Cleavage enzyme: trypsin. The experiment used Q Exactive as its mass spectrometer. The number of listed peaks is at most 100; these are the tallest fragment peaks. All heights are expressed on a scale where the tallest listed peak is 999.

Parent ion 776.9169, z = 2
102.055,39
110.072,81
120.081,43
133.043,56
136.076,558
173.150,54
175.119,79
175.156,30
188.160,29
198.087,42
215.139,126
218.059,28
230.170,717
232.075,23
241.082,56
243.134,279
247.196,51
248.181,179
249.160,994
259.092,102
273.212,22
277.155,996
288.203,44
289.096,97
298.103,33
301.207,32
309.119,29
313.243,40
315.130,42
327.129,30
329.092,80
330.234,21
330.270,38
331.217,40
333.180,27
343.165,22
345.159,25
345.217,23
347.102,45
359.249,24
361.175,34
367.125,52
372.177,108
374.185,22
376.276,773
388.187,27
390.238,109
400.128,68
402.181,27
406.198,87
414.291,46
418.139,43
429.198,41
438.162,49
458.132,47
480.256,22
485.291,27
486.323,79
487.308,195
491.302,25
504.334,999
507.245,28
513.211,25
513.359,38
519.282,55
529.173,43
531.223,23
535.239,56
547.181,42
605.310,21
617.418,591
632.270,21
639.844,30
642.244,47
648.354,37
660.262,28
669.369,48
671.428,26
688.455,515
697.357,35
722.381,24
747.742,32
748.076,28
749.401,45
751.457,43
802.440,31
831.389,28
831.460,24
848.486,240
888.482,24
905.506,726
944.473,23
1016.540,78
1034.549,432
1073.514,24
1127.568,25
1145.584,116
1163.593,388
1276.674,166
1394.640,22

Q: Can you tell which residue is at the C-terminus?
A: Lysine, K.

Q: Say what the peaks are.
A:
  376.276 y1 +K(+229.16)
  504.334 y2 +Q
  617.418 y3 +I
  688.455 y4 +A
  848.486 y5 +C(+57.02)
  905.506 y6 +G
  1034.549 y7 +E
  1163.593 y8 +E
  1276.674 y9 +I
  277.155 b2 +LY
  390.238 b3 +I
  519.282 b4 +E
  359.249 y1-NH3
  486.323 y2-H2O
  487.308 y2-NH3
  671.428 y4-NH3
  831.460 y5-NH3
  888.482 y6-NH3
  1016.540 y7-H2O
  1145.584 y8-H2O
  249.160 a2
  215.139 internal-IE-CO
  218.059 internal-GC(+57.02)
  232.075 internal-C(+57.02)A
  241.082 internal-EE-H2O
  243.134 internal-IE
  259.092 internal-EE
  289.096 internal-GC(+57.02)A
  329.092 internal-EGC(+57.02)-H2O
  345.159 internal-C(+57.02)AI
  347.102 internal-EGC(+57.02)
  372.177 internal-IEE
  388.187 internal-YIE-H2O
  402.181 internal-GC(+57.02)AI
  406.198 internal-YIE
  418.139 internal-EGC(+57.02)A
  429.198 internal-IEEG
  535.239 internal-YIEE
  102.055 E immonium
  133.043 C(cam) immonium
  136.076 Y immonium
  230.170 tag ion

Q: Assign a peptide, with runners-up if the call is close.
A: LYIEEGC(+57.02)AIQK(+229.16)
Confidence: 99%

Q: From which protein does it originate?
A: Succinate--CoA ligase [ADP-forming] subunit beta (sucC, P66871), residues 96 to 106.

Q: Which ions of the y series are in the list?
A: y1, y2, y3, y4, y5, y6, y7, y8 and y9.

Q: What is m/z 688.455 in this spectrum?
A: The signal at m/z 688.455 corresponds to y4, namely the last 4 residues (AIQK), charge 1+.

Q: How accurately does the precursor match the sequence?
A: The calculated value is m/z 776.9158, and the resulting error is +1.5 ppm.